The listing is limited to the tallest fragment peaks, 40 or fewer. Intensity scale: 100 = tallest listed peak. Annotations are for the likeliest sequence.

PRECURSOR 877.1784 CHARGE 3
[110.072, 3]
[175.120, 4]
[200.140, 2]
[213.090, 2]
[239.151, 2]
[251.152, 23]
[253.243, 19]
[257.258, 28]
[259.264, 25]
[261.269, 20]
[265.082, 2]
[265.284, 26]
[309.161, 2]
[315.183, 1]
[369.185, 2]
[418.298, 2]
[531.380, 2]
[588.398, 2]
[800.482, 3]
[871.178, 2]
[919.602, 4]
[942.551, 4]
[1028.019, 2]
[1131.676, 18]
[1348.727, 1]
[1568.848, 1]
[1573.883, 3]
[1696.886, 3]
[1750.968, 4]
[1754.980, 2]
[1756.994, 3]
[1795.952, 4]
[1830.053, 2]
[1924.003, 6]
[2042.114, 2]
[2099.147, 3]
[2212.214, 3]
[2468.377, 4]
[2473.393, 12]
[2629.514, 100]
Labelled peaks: y1 +R (175.120); y6 (919.602); y8 +PD (1131.676); y15 (1830.053); y17 +PD (2042.114); y18 +G (2099.147); y19 +L (2212.214); b1 +(+304.21)-L (418.298); b2 +L (531.380); b3 +G (588.398); b5 +PD (800.482); b7 +AA (942.551); precursor-H2O³⁺ (871.178); precursor (2629.514)
Match: (+304.21)-LLGPDAAINLTDPDGALAK(+304.21)R
Confidence: 0.90
Elemental formula: C104[13C]14H199N27[15N]4O35
Theoretical neutral mass: 2628.5096 Da
Backbone bonds with an ion: 8 of 19
Observed mass: 2628.513 Da
Order not shown by the fragments: P4-D5, I8-D12, P13-D14, G15-K19

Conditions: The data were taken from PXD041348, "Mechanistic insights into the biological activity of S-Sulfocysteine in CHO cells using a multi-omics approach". Derived from Cricetulus griseus. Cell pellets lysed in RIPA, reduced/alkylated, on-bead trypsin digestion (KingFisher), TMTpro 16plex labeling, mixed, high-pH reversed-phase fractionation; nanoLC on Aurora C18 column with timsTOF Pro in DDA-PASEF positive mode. Sample conditions: run type: fraction series; strain: CHO-K1 GS; material: cells; extract: tryptic peptides, high pH reversed-phase fraction; fraction: fraction 3. The enzyme used for digestion was trypsin. Source instrument: timsTOF Pro.